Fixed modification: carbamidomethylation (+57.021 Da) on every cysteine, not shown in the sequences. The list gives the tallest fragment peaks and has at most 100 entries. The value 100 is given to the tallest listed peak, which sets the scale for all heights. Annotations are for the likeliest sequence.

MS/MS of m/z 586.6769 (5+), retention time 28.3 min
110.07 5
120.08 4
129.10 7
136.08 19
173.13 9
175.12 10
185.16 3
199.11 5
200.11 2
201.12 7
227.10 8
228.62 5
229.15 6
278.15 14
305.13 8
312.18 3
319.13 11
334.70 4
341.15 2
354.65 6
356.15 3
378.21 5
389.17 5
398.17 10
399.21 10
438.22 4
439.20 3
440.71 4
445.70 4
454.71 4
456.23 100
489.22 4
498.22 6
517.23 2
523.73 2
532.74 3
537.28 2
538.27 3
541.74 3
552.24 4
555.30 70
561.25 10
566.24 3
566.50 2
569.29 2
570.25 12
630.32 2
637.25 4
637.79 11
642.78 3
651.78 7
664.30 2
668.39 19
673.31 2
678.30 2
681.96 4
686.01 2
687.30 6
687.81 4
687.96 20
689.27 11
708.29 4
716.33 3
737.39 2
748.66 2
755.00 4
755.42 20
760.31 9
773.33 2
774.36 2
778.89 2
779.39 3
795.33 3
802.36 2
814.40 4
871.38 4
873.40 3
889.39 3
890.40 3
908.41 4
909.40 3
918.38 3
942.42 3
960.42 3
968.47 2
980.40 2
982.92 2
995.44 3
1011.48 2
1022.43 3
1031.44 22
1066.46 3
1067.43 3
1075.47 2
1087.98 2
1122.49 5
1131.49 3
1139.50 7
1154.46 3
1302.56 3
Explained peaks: 110.07 [immonium H], 136.08 [immonium Y], 173.13 [int. SL-28], 175.12 [y1], 199.11 [a2], 200.11 [y3^2], 201.12 [int. SL], 227.10 [b2], 228.62 [y4^2], 278.15 [y5^2], 312.18 [y2], 319.13 [b6^2], 334.70 [y6^2], 354.65 [b7^2], 356.15 [b3], 378.21 [y7^2], 389.17 [b8-18^2], 398.17 [b8^2], 399.21 [y3], 438.22 [y4-18], 439.20 [y4-17], 445.70 [b9-18^2], 454.71 [b9^2], 456.23 [y4], 489.22 [b10-18^2], 498.22 [b10^2], 532.74 [b11-18^2], 537.28 [y5-18], 538.27 [y5-17], 541.74 [b11^2], 555.30 [y5], 561.25 [b12-18^2], 570.25 [b12^2], 637.25 [b6], 642.78 [b13-18^2], 651.78 [b13^2], 668.39 [y6], 678.30 [b14-18^2], 687.30 [b14^2], 687.96 [b21^3], 708.29 [b7], 737.39 [y7-18], 755.42 [y7], 773.33 [b16^2], 778.89 [y15^2], 779.39 [y15^2 isotope], 795.33 [b8], 814.40 [y16^2], 873.40 [b27^3], 890.40 [b9-18], 908.41 [b9], 995.44 [b10], 1011.48 [y20^2], 1022.43 [b21-18^2], 1031.44 [b21^2], 1087.98 [b22^2], 1122.49 [b23-18^2], 1131.49 [b23^2], 1139.50 [b12], 1302.56 [b13]
Leading candidate: PEEGSHASLSSGYAGDKEGSDISLVGSHR
Certainty: confident, 99%
Other possibilities: none
Theoretical neutral mass: 2928.3486 Da
Precursor error: -0.2 ppm
Explained intensity: 78%
Observed mass: 2928.348 Da
Stretches of unproven order: P1-E2, G4-H6, G15-D16, K17-D21

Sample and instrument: Recorded for this sample: run type: standard. Fragment ions were generated by HCD. Material: synthetic peptides.